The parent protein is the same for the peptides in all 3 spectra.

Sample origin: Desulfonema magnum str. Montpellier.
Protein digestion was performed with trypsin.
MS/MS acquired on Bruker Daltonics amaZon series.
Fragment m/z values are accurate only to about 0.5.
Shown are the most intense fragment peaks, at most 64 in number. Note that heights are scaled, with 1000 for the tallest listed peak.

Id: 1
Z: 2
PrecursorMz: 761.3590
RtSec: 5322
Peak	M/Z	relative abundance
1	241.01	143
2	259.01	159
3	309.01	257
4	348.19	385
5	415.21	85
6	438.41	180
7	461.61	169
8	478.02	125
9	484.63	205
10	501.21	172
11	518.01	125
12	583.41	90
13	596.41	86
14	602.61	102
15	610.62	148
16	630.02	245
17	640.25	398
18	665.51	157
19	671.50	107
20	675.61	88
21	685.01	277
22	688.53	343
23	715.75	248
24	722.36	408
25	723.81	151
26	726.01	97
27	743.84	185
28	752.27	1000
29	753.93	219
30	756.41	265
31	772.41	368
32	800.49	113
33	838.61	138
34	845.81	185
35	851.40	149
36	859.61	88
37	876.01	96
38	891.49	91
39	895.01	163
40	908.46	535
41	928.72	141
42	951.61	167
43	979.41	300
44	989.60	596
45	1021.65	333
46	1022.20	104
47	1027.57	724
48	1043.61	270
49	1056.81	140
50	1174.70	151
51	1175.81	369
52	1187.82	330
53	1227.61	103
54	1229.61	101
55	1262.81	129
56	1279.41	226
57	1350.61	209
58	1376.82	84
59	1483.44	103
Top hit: IEEELGEGAVFSNK
Reliability: confident, 99%
Assignments: [(348.19, "y3+"), (501.21, "b4+"), (596.41, "b5-H2O+"), (640.25, "y12++"), (665.51, "y6+"), (722.36, "y7+"), (752.27, "prec-H2O++"), (800.49, "b7+"), (851.40, "y8+"), (908.46, "y9+"), (1021.65, "y10+"), (1027.57, "b10+"), (1174.70, "b11+")]

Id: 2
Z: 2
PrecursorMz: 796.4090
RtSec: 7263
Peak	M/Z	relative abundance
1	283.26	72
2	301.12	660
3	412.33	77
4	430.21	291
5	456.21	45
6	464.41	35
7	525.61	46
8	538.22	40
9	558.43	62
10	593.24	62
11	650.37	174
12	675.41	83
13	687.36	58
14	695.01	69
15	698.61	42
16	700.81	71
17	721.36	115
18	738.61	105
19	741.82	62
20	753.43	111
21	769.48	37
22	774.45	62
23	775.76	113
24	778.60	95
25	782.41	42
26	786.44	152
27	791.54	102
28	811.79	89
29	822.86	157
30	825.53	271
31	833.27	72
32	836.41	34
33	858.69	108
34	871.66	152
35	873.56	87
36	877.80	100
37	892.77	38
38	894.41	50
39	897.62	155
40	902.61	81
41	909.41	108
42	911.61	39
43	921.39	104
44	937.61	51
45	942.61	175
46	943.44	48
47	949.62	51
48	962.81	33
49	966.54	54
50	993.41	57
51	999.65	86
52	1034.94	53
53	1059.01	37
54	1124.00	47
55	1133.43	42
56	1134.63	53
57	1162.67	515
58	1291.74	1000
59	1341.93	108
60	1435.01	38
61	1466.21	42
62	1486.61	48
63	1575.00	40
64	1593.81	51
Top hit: LIMEAIEAAGYEPGK
Reliability: confident, 99%
Assignments: [(283.26, "y3-H2O+"), (301.12, "y3+"), (412.33, "y4-H2O+"), (430.21, "y4+"), (558.43, "b5+"), (593.24, "y5+"), (650.37, "y6+"), (721.36, "y7+"), (774.45, "y8-H2O+"), (782.41, "b7-H2O+"), (871.66, "b8+"), (921.39, "y9+"), (942.61, "b9+"), (943.44, "b9+ 13C"), (999.65, "b10+"), (1134.63, "a11+"), (1162.67, "b11+"), (1291.74, "b12+")]

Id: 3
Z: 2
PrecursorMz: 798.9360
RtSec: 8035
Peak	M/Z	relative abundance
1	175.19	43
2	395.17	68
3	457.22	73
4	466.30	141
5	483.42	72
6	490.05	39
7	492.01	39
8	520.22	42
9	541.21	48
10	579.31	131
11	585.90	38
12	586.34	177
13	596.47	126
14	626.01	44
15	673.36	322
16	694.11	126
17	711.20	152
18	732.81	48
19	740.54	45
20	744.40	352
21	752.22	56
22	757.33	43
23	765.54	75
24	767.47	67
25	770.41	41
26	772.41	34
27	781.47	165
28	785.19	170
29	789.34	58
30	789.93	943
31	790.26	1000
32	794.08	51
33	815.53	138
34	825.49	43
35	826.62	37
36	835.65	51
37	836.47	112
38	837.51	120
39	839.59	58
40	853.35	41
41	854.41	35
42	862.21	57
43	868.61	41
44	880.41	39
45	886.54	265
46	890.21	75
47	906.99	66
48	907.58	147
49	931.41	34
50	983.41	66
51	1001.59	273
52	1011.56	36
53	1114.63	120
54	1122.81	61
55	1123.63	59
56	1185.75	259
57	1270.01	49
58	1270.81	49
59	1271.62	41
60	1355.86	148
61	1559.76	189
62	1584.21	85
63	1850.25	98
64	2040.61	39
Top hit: QIGLALDAAASEFYK
Reliability: confident, 99%
Assignments: [(395.17, "b4-NH3+"), (457.22, "y3+"), (466.30, "b5-NH3+"), (483.42, "b5+"), (579.31, "b6-NH3+"), (586.34, "y4+"), (596.47, "b6+"), (673.36, "y5+"), (744.40, "y6+"), (765.54, "b8-NH3+"), (790.26, "prec-H2O++"), (815.53, "y7+"), (825.49, "a9+"), (835.65, "b9-H2O+"), (836.47, "b9-NH3+"), (868.61, "y8-H2O+"), (886.54, "y8+"), (907.58, "b10-NH3+"), (1001.59, "y9+"), (1011.56, "b11+"), (1114.63, "y10+"), (1122.81, "b12-H2O+"), (1185.75, "y11+"), (1355.86, "y13+")]

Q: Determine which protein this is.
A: Enolase (eno, A0A975GL54).

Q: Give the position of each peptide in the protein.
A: LIMEAIEAAGYEPGK (221-235), QIGLALDAAASEFYK (236-250), IEEELGEGAVFSNK (406-419).

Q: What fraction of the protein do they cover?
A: 44 out of 426 residues (10%).